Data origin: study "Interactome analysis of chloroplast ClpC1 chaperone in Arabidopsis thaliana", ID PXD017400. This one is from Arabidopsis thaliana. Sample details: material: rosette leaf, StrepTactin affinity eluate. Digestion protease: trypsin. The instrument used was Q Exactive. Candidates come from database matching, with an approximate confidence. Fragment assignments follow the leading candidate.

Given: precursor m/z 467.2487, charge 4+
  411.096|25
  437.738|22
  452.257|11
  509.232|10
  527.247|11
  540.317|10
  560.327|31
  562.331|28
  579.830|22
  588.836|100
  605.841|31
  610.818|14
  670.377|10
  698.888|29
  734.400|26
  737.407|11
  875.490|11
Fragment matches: y8²⁺ at 540.32 | y9²⁺ at 588.84 | y10²⁺ at 670.38 | y11²⁺ at 698.89 | y12²⁺ at 734.40 | b6 at 527.25 | b6-H2O at 509.23
Likeliest peptide: AETPAGYPC[+57.0215]IRPIH[+57.0215]VK [very low, 30%]; else AETPAGYPC[+57.0215]IRPIHVK[+57.0215] [very low, 5%]; else something unlisted [moderate, 65%]
The peaks do not settle the modification site.
Neutral mass: 1864.966 Da